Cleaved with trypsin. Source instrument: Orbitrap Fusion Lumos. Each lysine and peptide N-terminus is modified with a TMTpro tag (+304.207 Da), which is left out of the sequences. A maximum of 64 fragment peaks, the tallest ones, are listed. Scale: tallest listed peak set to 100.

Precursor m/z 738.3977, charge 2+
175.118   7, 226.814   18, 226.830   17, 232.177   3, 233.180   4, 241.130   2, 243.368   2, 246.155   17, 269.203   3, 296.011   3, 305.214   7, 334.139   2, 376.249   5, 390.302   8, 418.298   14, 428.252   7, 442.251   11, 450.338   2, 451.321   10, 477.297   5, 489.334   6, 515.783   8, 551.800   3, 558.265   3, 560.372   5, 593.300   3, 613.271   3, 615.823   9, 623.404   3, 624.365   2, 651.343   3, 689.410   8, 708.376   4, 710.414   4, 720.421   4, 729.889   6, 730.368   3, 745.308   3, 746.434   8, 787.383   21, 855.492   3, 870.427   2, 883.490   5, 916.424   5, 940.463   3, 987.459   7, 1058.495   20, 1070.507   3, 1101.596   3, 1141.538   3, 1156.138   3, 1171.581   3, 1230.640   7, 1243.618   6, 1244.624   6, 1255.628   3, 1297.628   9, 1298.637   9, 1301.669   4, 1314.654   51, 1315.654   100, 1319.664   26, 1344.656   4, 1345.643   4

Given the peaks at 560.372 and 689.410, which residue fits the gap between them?
The residue mass of glutamate (E) is 129.043, which matches the gap of 129.038.

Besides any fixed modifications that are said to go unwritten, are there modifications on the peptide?
Nope.

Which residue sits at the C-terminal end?
Arginine (R)

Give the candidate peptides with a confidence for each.
  LAAEGHFAEAR (0.99)

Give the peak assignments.
y1 at 175.12, y2 at 246.16, y5 at 593.30, y6 at 730.37, y7 at 787.38, y8 at 916.42, y9 at 987.46, y10 at 1058.50, b1 at 418.30, b2 at 489.33, b3 at 560.37, b4 at 689.41, b5 at 746.43, b6 at 883.49, b6++ at 442.25, b7++ at 515.78, b8 at 1101.60, b9 at 1230.64, b9++ at 615.82, b10 at 1301.67, b10++ at 651.34, a1 at 390.30, a6 at 855.49, precursor-NH3++ at 729.89, tag ion at 305.21

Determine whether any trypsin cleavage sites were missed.
Missed sites: 0.

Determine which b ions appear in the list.
b1, b2, b3, b4, b5, b6, b7, b8, b9 and b10.

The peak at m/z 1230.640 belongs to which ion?
The peak at m/z 1230.640 belongs to b9, i.e. the first 9 residues (LAAEGHFAE), charge 1+.

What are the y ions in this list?
y1, y2, y5, y6, y7, y8, y9 and y10.